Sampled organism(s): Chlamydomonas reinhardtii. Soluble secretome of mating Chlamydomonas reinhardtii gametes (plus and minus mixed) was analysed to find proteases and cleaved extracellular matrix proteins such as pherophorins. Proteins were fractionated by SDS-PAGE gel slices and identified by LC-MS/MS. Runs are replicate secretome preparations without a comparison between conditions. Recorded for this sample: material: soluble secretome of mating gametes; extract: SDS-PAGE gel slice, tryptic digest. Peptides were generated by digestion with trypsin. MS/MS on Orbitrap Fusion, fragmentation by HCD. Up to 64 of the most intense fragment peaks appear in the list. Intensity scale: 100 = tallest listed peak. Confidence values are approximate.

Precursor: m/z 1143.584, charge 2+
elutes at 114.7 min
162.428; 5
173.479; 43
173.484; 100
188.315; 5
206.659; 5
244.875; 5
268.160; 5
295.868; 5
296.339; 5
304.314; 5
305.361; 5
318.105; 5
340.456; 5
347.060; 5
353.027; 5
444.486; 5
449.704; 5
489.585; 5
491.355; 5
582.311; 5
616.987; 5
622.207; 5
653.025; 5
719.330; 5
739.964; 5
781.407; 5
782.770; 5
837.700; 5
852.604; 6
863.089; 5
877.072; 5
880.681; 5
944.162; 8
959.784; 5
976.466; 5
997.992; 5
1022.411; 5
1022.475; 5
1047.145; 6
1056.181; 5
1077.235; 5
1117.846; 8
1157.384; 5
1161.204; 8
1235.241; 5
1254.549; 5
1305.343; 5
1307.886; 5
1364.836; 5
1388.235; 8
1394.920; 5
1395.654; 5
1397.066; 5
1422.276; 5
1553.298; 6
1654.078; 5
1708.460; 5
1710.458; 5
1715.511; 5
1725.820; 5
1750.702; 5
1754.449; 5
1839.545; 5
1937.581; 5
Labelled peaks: [(719.33, "y7"), (976.47, "y10")]
Best match: VNSVGPGSIATDVLASVASDEAAR (60%); alternatively anything else (40%)
Neutral mass: 2285.153 Da